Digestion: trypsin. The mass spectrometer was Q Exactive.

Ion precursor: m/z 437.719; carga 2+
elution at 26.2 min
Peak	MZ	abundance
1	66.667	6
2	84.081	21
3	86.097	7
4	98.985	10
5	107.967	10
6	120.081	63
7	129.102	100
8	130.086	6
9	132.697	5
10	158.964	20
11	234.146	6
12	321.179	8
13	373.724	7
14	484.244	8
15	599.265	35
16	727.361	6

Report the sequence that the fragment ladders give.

The precursor at m/z 437.719, charge 2+, has a neutral mass of 873.423 Da.

From the C-terminus, the y series, with water plus one proton (19.018) as its origin:
y2 234.146: +215.128 = possibly K + S (order not shown)
y3 321.179: +87.033 = S
y4 484.244: +163.065 = Y
y5 599.265: +115.021 = D
y6 727.361: +128.096 = K
What remains between the final y ion and the whole peptide (MH+)? 147.07 = F

Sequence with mass gaps: FKDYS<gap 215.128>.

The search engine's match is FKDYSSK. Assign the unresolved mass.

- SK: calculated 215.127, observed 215.128
Total: 873.423 Da calculated, 873.423 Da from the precursor.

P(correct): 0.99
Annotated peaks: 84.081 (imm K-NH3) | 120.081 (imm F) | 129.102 (y1-H2O) | 130.086 (y1-NH3) | 234.146 (y2) | 321.179 (y3) | 484.244 (y4) | 599.265 (y5) | 727.361 (y6)